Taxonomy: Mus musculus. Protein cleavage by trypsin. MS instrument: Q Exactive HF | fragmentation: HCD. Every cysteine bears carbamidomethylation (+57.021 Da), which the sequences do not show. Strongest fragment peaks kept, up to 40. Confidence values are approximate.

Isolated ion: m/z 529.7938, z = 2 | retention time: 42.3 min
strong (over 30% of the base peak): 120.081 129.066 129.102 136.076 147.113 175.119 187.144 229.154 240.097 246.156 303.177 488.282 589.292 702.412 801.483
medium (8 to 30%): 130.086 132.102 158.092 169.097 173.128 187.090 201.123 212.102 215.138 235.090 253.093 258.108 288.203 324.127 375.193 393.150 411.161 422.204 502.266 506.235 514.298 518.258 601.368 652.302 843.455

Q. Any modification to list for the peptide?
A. None to report.

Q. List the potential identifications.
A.
#1 EQVTLLEAR | 0.99

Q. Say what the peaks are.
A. 175.119 = y1, 702.412 = y6, 240.097 = b2-H2O, 801.483 = y7, 488.282 = y4, 246.156 = y2, 601.368 = y5, 158.092 = y1-NH3, 258.108 = b2